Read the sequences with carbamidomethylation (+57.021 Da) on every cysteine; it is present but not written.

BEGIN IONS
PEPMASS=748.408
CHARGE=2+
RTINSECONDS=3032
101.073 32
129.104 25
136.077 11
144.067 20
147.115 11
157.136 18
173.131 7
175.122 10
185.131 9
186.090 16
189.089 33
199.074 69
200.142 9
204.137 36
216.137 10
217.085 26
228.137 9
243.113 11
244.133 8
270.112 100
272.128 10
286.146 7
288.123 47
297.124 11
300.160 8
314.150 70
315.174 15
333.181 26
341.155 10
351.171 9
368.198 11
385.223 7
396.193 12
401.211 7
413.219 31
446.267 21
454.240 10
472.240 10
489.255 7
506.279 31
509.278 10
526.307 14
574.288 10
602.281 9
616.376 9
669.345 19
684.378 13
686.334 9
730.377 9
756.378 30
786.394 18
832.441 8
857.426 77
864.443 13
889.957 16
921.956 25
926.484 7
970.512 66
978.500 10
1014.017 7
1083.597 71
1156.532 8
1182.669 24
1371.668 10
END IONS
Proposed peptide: ANQVLITSYPSFR, 99%
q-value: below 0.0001
Order not fixed by the main ion series: A1-N2, P10-F12
Fragment annotation: y7 (857.426) | y9 (1083.597) | b3 (314.150) | y8 (970.512) | Imm-Q (101.073) | b4 (413.219) | y4 (506.279) | y6 (756.378) | y10 (1182.669) | y5 (669.345) | b2 (186.090) | b5 (526.307) | b4-NH3 (396.193) | b3-NH3 (297.124) | Imm-Y (136.077) | y1 (175.122) | b5-NH3 (509.278) | a4 (385.223) | y4-NH3 (489.255)

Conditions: Sample details: material: bacterial cells; medium: meat simulation medium; time: exponential growth phase. Protease for the digest: trypsin. Acquisition details: instrument Q Exactive HF-X, fragmentation HCD.